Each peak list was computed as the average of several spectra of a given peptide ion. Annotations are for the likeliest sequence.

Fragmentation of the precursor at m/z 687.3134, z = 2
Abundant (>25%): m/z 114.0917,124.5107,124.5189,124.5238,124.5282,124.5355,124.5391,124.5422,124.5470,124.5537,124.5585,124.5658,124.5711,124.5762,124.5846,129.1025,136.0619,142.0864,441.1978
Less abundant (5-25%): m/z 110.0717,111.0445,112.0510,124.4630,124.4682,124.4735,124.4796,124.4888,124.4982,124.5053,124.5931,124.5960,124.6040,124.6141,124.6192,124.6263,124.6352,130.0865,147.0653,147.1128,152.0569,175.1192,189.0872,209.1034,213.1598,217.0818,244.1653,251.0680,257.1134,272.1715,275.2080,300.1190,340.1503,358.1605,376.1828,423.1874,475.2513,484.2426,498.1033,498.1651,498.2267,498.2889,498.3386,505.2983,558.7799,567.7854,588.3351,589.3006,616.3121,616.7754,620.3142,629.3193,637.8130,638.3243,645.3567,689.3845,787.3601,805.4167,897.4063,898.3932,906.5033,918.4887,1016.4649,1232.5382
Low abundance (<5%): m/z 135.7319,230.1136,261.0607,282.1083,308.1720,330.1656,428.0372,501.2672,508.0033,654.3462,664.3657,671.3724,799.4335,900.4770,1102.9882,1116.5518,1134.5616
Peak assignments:
- 114.0917: a1
- 129.1025: y1-H2O
- 130.0865: y1-NH3
- 142.0864: b1
- 147.1128: y1
- 257.1134: b2
- 275.2080: y2
- 330.1656: a3
- 340.1503: b3-H2O
- 358.1605: b3
- 441.1978: b4-H2O
- 505.2983: y4
- 567.7854: y10-H3PO4²⁺
- 588.3351: y5-H3PO4
- 616.7754: y10²⁺
- 638.3243: p-H3PO4²⁺
- 689.3845: y6-H3PO4
- 787.3601: y6
- 897.4063: y7-H2O
- 898.3932: y7-NH3
- 918.4887: y8-H3PO4
- 1016.4649: y8
- 1134.5616: y10-H3PO4
- 1232.5382: y10
Interpretation: [Acetyl]-VDTTQTT[Phospho]TEKK [likely]; alternatively [Acetyl]-VDTTQT[Phospho]TTEKK [long shot]
From protein: PTS system mannose-specific EIID component (manZ, P69805)
Protein positions: 2-12

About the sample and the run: Sample: Escherichia coli. Peptides were fragmented with HCD.